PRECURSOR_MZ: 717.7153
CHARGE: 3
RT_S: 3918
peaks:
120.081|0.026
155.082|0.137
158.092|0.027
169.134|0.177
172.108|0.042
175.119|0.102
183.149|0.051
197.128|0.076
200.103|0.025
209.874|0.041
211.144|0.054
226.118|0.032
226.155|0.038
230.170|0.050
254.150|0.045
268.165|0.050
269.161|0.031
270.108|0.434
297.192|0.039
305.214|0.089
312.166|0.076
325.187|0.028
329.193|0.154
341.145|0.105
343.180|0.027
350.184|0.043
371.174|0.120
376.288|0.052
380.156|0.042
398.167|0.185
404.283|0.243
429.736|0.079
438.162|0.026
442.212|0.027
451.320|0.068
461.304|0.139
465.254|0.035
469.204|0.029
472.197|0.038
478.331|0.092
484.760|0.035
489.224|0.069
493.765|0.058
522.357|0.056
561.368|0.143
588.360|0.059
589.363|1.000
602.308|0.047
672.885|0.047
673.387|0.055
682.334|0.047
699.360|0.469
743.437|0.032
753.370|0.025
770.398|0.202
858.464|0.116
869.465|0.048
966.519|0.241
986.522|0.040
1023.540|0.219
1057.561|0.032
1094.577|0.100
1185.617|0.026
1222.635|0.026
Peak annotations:
  175.12 y1
  329.19 y3
  489.22 y4
  602.31 y5
  699.36 y6
  350.18 y6^2
  770.40 y7
  869.47 y8
  966.52 y9
  1023.54 y10
  1094.58 y11
  1222.64 y13
  404.28 b1
  461.30 b2
  589.36 b3
  743.44 b5
  858.46 b6
  986.52 b8
  1057.56 b9
  1185.62 b11
  158.09 y1-NH3
  312.17 y3-NH3
  472.20 y4-NH3
  682.33 y6-NH3
  753.37 y7-NH3
  376.29 a1
  561.37 a3
  155.08 int PG
  169.13 int PV-CO
  183.15 int PL-CO
  197.13 int PV
  200.10 int AGA
  211.14 int PL
  226.12 int QP
  254.15 int GPV
  268.17 int PVA
  270.11 int PGD
  325.19 int AGPV
  341.15 int PGDA
  371.17 int PLC[Carbamidomethyl]
  398.17 int QPGD
  442.21 int APLC[Carbamidomethyl]
  469.20 int PGDAGA
  305.21 intact tag
Matches:
1. [TMTpro]-VGQPGDAGAAGPVAPLC[Carbamidomethyl]PGR | 99%
PTMs: a TMTpro tag on the N-terminus and carbamidomethylation on C17
Chemical formula: C86[13C]7H152N26[15N]2O28S
Monoisotopic mass: 2150.1227 Da
Precursor mass error: +0.6 ppm
Cleavages seen: 17 of 19
Protein's organism: Rattus norvegicus
Order not fixed by the main ion series: P4-G5, P18-G19

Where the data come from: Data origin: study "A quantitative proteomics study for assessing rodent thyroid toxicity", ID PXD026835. Organism(s): Rattus norvegicus. Enzyme: trypsin. MS2 spectra: HCD, acquired on Q Exactive HF.